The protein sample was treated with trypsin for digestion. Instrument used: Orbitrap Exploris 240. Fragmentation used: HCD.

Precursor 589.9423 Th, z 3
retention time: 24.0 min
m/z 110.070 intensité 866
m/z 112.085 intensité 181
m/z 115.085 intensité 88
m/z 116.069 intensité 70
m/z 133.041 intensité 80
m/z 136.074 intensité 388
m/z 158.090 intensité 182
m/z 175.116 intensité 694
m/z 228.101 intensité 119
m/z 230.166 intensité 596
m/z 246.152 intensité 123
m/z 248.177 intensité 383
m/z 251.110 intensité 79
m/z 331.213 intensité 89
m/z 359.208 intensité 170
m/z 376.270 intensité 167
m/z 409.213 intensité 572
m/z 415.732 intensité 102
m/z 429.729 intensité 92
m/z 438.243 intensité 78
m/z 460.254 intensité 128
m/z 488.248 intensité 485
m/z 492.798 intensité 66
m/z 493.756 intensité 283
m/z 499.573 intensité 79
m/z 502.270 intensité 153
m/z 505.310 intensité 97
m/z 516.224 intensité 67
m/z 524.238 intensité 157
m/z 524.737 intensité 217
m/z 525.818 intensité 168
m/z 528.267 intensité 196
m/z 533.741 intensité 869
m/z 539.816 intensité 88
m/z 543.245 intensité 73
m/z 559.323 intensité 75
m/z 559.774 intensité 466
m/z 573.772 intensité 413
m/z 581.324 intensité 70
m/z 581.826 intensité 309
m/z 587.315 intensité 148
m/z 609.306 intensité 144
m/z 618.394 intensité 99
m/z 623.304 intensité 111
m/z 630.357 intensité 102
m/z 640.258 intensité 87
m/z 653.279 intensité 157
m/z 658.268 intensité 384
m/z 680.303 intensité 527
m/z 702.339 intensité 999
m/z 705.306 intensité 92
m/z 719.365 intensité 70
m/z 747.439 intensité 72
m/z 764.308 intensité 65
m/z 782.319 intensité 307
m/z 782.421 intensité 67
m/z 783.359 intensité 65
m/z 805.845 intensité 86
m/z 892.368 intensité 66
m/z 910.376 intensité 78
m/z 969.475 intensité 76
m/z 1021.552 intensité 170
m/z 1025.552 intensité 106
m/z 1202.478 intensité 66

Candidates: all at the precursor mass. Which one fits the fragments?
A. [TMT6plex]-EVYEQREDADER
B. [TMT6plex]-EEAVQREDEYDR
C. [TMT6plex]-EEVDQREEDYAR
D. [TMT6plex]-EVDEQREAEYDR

(C)
Number of matched b and y ions: 3 for A, 4 for B, 14 for C and 8 for D.

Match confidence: 0.99
Fragment ions:
702.339,b4
533.741,y8++
175.116,y1
230.166,whole tag
409.213,y3
680.303,b9++
488.248,b2
136.074,imm. Y
782.319,y6
493.756,b6++
524.737,y8-H2O++
158.090,y1-NH3
112.085,imm. R-NH3
359.208,b1
653.279,y5
524.238,y4
587.315,b3
460.254,a2
246.152,y2
705.306,y11++
331.213,a1
969.475,b6-NH3
559.323,a3
543.245,internal QREE
764.308,y6-H2O